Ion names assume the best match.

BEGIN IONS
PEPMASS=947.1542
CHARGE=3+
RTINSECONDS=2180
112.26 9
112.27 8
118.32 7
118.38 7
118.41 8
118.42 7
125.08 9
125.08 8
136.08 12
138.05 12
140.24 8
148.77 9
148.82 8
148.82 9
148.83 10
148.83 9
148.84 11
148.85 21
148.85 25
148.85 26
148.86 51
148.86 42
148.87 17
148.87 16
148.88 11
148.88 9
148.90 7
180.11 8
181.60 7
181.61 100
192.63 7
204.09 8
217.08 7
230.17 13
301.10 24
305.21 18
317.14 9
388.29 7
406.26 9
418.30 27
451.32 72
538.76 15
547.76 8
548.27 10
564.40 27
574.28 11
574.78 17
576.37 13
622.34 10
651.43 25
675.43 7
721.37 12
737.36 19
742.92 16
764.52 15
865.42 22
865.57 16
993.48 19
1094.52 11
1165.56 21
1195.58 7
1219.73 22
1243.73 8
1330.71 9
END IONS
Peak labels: y1 +K(tmtpro) = 451.32 | y2 +I = 564.40 | y3 +S = 651.43 | y4 +L = 764.52 | y5 +T = 865.57 | y8 +YSQ = 1243.73 | b1 +(tmtpro)-T = 406.26 | b3 +SE = 622.34 | b4 +D = 737.36 | b5 +Q = 865.42 | b6 +Q = 993.48 | b7 +T = 1094.52 | b8 +A = 1165.56 | SQT internal = 317.14 | imm(Y) = 136.08 | whole tag = 305.21
Peptide matches:
1. (tmtpro)-TSEDQQTAC(cam)GTIYSQTLSIK(tmtpro) 99%
Intensity explained: 30% | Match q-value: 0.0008 | Organism: Homo sapiens | Stretches of unproven order: S2-E3, C9-I12, Y13-Q15

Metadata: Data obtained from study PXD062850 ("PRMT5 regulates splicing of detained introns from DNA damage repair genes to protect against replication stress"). Derived from Homo sapiens. Sample details: material: Merkel cell carcinoma cells. The proteins were cleaved with trypsin. The instrument was Orbitrap Eclipse, and the fragmentation method was HCD.